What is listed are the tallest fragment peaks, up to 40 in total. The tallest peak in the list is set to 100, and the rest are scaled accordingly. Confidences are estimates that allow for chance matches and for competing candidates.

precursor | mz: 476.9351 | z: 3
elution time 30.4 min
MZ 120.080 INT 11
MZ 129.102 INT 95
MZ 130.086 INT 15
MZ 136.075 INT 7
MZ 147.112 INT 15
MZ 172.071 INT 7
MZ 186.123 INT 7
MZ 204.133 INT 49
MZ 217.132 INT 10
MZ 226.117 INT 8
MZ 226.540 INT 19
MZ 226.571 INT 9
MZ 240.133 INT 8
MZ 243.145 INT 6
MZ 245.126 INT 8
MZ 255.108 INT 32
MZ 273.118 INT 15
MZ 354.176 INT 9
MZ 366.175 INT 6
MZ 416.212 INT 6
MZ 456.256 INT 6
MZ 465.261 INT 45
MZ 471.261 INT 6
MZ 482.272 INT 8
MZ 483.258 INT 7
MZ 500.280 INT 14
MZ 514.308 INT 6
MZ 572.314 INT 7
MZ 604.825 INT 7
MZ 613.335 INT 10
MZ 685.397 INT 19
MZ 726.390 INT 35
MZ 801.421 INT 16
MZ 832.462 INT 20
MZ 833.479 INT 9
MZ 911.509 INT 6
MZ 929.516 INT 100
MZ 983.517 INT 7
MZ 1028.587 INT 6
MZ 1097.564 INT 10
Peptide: KNGTVPFLRPDGK
Match confidence: secure, 99%
Mods: none; Formula: C64H105N19O18; Intensity explained: 85%; Bond coverage: 9 of 12; Protein: S-adenosylmethionine synthase (metK, H9UAG0); Measured neutral mass: 1427.783 Da; Residues the ladder does not order: K1-N2, G3-T4, P10-D11
Labelled peaks:
120.080	imm F
129.102	y1-H2O+
130.086	y1-NH3+
147.112	y1+
172.071	internal NG
186.123	y2-H2O+
204.133	y2+
217.132	internal PF-CO
226.117	b2-NH3+
243.145	b2+
245.126	internal PF
255.108	internal NGT-H2O
273.118	internal NGT
416.212	y4+
456.256	y8-H2O++
465.261	y8++
471.261	precursor-NH3+++
482.272	b5-H2O+
483.258	b5-NH3+
500.280	b5+
514.308	internal PFLR
572.314	y5+
604.825	b11-NH3++
613.335	b11++
685.397	y6+
726.390	b7-H2O+
832.462	y7+
911.509	y8-H2O+
929.516	y8+
1028.587	y9+

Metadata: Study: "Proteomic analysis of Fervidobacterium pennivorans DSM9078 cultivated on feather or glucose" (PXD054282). Sample from Fervidobacterium pennivorans DSM 9078. Recorded for this sample: strain: DSM 9078; genome: CP003260. The sample was digested using trypsin. Instrument for these spectra: Orbitrap Exploris 480.